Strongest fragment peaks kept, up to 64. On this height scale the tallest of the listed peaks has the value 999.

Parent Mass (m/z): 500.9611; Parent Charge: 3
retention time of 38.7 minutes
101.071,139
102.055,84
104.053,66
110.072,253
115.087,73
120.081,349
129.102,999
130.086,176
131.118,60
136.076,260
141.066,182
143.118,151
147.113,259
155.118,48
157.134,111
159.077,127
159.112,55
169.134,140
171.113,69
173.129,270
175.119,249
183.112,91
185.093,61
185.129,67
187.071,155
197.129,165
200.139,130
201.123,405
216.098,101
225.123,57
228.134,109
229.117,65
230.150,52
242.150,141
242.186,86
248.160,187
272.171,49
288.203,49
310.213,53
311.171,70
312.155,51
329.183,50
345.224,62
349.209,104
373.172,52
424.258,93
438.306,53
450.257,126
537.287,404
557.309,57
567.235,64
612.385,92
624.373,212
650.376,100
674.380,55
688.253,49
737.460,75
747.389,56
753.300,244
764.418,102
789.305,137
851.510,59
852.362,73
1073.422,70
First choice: ADLKPVLNISTTTK, firm
Modifications: none | Explained intensity: 39% | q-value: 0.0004 | Protein match: Putative helicase Ski2 (tst, Q9BI21) | Protein positions: 216-229 | Protein's organism: Drosophila melanogaster | Neutral mass: 1499.861 Da | Order taken from the database: A1-D2, L3-V6
What each peak is: 147.11 y1, 248.16 y2, 349.21 y3, 450.26 y4, 537.29 y5, 650.38 y6, 764.42 y7, 187.07 b2, 624.37 b6, 737.46 b7, 851.51 b8, 129.10 y1-H2O, 130.09 y1-NH3, 230.15 y2-H2O, 747.39 y7-NH3, 159.08 a2, 310.21 int(PVL), 424.26 int(PVLN), 438.31 int(LKPV)

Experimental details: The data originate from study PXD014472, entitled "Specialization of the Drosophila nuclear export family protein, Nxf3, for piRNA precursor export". The sample analysed here came from Drosophila melanogaster. Recorded for this sample: strain: w1118; material: ovary; genotype: wild type (control); time: 3-5 days old; treatment: Nxf3 immunoprecipitation; extract: anti-Nxf3 immunoprecipitate, on-bead trypsin digest. Proteins were cut into peptides with trypsin. Instrument: Q Exactive HF; fragmentation: HCD.